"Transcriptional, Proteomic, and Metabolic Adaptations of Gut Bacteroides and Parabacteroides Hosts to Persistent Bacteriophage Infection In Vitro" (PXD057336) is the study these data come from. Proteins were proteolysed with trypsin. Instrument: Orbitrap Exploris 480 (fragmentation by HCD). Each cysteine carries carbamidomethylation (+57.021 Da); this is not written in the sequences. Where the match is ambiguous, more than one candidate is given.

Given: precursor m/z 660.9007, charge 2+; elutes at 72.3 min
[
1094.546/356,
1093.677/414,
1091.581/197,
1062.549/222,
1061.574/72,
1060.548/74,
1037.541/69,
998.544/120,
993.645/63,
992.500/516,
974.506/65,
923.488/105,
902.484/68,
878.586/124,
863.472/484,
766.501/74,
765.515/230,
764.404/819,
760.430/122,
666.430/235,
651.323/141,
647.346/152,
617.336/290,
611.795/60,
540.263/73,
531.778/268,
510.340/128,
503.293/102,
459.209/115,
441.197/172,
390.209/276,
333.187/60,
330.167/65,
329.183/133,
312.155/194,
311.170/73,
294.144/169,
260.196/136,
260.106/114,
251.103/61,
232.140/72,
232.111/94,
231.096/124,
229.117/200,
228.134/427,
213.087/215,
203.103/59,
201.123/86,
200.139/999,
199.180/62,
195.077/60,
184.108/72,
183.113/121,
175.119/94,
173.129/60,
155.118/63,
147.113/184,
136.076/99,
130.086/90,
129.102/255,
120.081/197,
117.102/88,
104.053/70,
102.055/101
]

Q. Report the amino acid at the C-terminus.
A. K (lysine).

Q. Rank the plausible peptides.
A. NITNLVGVHLLK [0.99]

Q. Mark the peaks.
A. 147.113 y1, 260.196 y2, 510.340 y4, 666.430 y6, 878.586 y8, 1093.677 y10, 228.134 b2, 329.183 b3, 129.102 y1-H2O, 130.086 y1-NH3, 311.170 b3-H2O, 312.155 b3-NH3, 200.139 a2
Further peaks fit a co-eluting peptide: NLGNYINSITGR (2+), giving 175.119 y1, 232.140 y2, 333.187 y3, 647.346 y6, 760.430 y7, 923.488 y8, 1037.541 y9